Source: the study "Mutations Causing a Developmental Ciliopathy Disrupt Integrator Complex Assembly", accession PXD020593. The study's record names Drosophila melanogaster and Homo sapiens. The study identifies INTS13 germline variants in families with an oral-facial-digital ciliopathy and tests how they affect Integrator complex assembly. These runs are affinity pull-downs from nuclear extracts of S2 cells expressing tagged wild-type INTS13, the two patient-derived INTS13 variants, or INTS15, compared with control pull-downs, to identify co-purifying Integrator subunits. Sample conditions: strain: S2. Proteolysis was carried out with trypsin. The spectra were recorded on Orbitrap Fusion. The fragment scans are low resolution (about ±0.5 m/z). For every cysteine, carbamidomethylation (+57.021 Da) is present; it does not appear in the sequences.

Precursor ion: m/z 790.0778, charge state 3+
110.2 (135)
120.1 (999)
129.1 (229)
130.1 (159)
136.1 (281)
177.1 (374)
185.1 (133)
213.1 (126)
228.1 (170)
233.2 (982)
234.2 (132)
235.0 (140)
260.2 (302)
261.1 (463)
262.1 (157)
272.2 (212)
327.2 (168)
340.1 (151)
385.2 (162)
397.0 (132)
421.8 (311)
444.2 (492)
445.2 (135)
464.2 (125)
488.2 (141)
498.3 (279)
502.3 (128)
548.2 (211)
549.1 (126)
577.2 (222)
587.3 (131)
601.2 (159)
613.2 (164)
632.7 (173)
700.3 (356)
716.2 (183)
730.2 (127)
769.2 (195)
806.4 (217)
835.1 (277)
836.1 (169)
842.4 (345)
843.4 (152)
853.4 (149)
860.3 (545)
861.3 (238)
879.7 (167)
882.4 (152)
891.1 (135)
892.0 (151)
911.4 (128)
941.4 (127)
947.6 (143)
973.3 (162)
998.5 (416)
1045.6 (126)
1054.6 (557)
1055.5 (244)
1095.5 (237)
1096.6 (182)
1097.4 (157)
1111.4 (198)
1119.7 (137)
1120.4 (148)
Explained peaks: 272.2 (y2); 385.2 (y3); 498.3 (y4); 613.2 (y5); 700.3 (y6); 860.3 (y7); 973.3 (y8); 941.4 (y16^2); 998.5 (y17^2); 1054.6 (y18^2); 261.1 (b2); 488.2 (b4); 587.3 (b5); 632.7 (b11^2); 1045.6 (y18-18^2); 233.2 (a2); 835.1 (b14^2 or y14^2); 120.1 (immonium F); 861.3 (y7+i)
Proposed peptides:
1. FIINVIHPTNDMLCSDIIPR, 99%
Elemental formula: C105H170N28O30S2
Precursor mass error: +1.5 ppm
Backbone bonds with an ion: 12 of 19
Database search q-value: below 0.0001
From protein: Integrator complex subunit 3 (IntS3, Q7PLS8)
Measured neutral mass: 2367.212 Da
Order not shown by the fragments: F1-I2, I6-D11, P19-R20